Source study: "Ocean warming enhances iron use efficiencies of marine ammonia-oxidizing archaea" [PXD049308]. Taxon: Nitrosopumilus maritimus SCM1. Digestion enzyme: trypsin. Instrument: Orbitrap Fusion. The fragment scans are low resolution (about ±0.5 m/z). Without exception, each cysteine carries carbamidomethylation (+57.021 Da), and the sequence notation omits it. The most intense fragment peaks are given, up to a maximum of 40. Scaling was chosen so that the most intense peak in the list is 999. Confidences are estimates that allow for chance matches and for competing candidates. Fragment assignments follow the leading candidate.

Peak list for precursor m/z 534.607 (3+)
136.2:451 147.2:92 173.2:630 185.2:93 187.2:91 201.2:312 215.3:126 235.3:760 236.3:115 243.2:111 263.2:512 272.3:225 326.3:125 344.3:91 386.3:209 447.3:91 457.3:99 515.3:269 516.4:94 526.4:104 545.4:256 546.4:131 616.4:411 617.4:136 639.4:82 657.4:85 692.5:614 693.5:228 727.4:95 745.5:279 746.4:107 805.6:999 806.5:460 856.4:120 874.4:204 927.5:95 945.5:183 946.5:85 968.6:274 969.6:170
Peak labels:
272.3,y2
386.3,y3
515.3,y4
616.4,y5
745.5,y6
874.4,y7
945.5,y8
201.2,b2
657.4,b6
727.4,y6-H2O
927.5,y8-H2O
692.5,y12-H2O++
526.4,b5-H2O
639.4,b6-H2O
968.6,b9-H2O
173.2,a2
516.4,y4 isotope
617.4,y5 isotope
746.4,y6 isotope
946.5,y8 isotope
969.6,b9-H2O isotope
Suggested sequence: SILETLAEETENPR (almost certain)
Modified residues: none; Intensity explained: 49%; Bond coverage: 8 of 13; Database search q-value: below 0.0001; Order not fixed by the main ion series: S1-I2, L3-L6, P13-R14